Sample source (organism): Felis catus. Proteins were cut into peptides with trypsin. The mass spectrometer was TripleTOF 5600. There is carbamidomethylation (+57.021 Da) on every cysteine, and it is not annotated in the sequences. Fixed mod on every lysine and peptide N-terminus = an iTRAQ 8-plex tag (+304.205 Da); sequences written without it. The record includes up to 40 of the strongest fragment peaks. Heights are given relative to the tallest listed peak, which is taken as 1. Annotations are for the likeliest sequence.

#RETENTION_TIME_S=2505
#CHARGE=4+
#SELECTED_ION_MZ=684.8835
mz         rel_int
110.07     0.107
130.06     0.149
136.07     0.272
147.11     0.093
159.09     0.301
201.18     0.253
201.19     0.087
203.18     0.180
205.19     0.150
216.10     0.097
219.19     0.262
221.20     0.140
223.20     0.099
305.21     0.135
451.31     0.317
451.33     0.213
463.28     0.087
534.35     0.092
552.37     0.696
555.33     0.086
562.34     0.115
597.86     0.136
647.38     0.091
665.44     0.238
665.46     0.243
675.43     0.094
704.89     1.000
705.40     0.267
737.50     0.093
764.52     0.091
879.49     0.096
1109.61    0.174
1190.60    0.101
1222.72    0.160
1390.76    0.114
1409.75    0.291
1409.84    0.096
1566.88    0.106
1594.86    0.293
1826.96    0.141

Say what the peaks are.
imm(Y)	136.07
imm(W)	159.09
y1	451.31
y2-H2O	534.35
y2	552.37
b4++	555.33
b6++	647.38
y3	665.44
b7++	704.89
b1	737.50
y4	764.52
b5	1222.72
b7-H2O	1390.76
b8	1594.86
b10-H2O	1826.96

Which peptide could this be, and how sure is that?
KEENLADWYSQVITK [confident]